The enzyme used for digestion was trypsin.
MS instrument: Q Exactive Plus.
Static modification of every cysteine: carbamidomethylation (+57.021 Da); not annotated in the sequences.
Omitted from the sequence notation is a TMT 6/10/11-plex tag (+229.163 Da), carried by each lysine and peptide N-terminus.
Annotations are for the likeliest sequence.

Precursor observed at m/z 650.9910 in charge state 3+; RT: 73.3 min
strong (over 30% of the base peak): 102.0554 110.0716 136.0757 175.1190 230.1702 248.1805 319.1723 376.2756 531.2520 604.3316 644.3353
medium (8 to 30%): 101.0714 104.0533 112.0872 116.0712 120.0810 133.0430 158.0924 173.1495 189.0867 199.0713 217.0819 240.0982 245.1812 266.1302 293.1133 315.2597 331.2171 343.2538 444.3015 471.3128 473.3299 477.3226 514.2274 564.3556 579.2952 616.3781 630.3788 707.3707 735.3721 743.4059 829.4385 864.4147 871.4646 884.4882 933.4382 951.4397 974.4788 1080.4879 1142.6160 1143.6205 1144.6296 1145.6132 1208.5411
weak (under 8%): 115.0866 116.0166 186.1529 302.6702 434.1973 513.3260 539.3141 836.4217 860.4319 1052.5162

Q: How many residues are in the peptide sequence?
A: Residues: 15.

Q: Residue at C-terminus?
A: It is arginine (R).

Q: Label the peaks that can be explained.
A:
m/z 101.0714: immonium Q
m/z 102.0554: immonium E
m/z 104.0533: immonium M
m/z 112.0872: immonium R-NH3
m/z 133.0430: immonium C(cam)
m/z 158.0924: y1-NH3
m/z 175.1190: y1
m/z 230.1702: cleaved tag
m/z 266.1302: y5 2+
m/z 319.1723: y3
m/z 331.2171: b1
m/z 434.1973: y4
m/z 444.3015: b2
m/z 514.2274: y5-NH3
m/z 531.2520: y5
m/z 604.3316: b3
m/z 644.3353: y6
m/z 735.3721: b4
m/z 743.4059: y7
m/z 836.4217: a5
m/z 864.4147: b5
m/z 871.4646: y8
m/z 933.4382: b6-H2O
m/z 951.4397: b6
m/z 1080.4879: b7
m/z 1208.5411: b8

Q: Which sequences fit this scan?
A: TLCMESEQVLPDGSR
Match confidence: strong, 90%

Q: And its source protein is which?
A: P-type domain-containing protein (A0A8C0QKH2), residues 1435 to 1449; it is shared, with other genes numbering 7.

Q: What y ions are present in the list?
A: y1, y3, y4, y5, y6, y7 and y8.

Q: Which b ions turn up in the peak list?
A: b1, b2, b3, b4, b5, b6, b7 and b8.